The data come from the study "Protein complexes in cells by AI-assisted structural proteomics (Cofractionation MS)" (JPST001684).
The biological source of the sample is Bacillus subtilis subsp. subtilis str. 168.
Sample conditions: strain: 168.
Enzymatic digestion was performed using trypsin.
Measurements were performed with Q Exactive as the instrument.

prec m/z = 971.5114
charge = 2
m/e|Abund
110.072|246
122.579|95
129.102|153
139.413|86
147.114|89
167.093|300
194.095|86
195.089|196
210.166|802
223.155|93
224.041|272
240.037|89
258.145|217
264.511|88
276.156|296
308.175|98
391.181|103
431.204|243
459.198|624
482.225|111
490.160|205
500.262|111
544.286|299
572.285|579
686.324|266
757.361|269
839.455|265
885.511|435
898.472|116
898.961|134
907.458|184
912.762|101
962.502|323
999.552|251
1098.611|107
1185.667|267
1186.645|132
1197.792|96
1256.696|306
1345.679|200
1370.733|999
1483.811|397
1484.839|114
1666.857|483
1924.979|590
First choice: TYGHLNASVNPLRKDEK, probability 0.99
Mods: none | Elemental formula: C84H136N26O27 | Calculated mass: 1941.0068 Da | Share of listed intensity explained: 68% | Backbone bonds with an ion: 11 of 16 | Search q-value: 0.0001 | Taxon: Bacillus subtilis | Precursor neutral mass: 1941.008 Da | Stretches of unproven order: T1-Y2, G3-H4, P11-K14
Annotation: 110.07 = H immonium, 129.10 = y1-H2O, 147.11 = y1, 167.09 = int(GH-CO), 195.09 = int(GH), 258.15 = y2-H2O, 276.16 = y2, 391.18 = y3, 431.20 = a4, 459.20 = b4, 544.29 = a5, 572.29 = b5, 686.32 = b6, 757.36 = b7, 839.46 = y15++, 885.51 = y7, 898.47 = b16++, 962.50 = precursor-H2O++, 999.55 = y8, 1098.61 = y9, 1185.67 = y10, 1256.70 = y11, 1370.73 = y12, 1483.81 = y13, 1666.86 = b15